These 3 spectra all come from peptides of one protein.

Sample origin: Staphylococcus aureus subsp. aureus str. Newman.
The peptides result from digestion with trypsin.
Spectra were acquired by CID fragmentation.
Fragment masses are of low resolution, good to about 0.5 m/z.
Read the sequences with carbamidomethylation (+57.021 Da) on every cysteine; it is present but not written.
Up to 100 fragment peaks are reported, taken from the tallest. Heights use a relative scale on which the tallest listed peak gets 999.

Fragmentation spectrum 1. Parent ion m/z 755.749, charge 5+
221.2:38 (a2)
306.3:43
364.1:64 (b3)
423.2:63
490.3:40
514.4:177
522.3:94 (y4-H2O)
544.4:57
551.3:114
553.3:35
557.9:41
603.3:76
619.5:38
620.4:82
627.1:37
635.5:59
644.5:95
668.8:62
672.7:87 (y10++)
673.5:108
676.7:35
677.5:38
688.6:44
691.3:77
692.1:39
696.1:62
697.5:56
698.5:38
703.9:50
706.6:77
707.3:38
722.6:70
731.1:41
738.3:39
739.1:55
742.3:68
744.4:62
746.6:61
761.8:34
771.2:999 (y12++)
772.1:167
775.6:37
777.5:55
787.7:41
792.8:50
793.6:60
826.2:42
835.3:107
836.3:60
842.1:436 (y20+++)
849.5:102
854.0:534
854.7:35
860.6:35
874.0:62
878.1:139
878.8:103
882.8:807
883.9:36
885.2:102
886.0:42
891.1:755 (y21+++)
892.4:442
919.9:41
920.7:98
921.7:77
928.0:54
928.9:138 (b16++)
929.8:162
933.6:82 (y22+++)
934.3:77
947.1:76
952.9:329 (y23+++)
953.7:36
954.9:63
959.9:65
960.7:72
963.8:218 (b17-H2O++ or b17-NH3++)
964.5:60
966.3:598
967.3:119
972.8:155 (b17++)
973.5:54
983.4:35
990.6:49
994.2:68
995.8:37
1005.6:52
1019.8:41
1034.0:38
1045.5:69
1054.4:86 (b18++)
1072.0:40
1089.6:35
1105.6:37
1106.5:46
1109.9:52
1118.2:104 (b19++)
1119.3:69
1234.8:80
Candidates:
  TFDPTDDQGQFFDRGESYQPVIFYHDEHQKK (confidence 99%)

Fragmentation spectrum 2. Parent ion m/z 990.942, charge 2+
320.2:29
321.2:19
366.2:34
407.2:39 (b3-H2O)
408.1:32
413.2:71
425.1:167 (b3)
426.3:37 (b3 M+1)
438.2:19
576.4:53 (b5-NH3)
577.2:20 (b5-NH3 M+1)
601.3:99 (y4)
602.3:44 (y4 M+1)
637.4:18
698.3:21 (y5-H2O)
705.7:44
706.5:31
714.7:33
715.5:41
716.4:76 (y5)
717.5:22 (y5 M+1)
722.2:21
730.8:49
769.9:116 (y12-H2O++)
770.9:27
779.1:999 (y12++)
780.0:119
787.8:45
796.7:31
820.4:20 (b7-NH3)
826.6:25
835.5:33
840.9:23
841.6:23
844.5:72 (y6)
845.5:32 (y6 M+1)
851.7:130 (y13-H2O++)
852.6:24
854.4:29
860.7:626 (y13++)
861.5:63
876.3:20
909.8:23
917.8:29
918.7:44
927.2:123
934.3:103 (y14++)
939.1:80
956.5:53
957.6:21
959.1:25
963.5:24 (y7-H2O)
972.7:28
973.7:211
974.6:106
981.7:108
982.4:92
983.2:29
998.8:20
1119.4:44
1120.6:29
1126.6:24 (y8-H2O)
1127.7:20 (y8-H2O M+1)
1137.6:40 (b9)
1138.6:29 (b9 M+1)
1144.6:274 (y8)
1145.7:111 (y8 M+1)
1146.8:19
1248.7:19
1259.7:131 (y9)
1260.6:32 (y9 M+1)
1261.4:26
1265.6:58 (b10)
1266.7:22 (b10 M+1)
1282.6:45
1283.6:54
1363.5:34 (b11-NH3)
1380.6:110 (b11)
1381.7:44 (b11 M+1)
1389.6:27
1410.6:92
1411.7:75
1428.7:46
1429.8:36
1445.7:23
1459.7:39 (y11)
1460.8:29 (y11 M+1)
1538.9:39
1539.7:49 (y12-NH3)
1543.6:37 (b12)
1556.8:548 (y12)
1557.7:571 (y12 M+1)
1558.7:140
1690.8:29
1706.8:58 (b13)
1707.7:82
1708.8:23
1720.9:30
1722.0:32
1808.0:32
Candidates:
  NFYPAEDYHQDYYKK (confidence 99%)

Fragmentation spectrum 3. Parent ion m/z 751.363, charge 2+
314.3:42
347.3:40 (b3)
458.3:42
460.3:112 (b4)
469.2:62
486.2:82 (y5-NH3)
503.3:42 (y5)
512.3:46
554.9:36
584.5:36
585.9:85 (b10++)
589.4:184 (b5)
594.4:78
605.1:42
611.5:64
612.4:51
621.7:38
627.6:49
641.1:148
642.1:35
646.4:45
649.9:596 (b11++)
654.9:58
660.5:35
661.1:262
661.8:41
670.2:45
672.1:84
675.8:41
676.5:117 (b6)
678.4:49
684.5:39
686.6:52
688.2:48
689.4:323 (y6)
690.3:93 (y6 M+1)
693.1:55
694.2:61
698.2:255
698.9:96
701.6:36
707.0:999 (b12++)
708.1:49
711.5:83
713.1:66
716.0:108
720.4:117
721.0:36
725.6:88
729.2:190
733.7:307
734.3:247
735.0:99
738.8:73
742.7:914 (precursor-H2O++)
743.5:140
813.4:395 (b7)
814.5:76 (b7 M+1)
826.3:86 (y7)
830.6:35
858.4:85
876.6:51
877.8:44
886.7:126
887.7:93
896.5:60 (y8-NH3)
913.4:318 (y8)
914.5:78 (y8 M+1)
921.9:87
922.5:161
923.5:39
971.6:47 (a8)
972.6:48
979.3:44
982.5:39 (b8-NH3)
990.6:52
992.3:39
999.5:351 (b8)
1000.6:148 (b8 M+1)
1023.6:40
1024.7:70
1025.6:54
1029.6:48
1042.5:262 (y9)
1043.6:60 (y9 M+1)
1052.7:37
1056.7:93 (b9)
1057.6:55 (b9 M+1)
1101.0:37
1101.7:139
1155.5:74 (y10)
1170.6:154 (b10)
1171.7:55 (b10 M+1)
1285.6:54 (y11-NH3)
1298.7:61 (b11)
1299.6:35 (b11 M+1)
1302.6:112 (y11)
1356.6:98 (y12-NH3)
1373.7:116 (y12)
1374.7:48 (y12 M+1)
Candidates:
  KAFIESHWGNQNA (confidence 99%)

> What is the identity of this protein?
Peptide methionine sulfoxide reductase MsrA 2 (msrA2, P65445).

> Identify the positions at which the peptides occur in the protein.
TFDPTDDQGQFFDRGESYQPVIFYHDEHQKK (78-108), NFYPAEDYHQDYYKK (136-150), KAFIESHWGNQNA (165-177).

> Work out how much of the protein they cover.
59 of 177 residues; coverage 33%.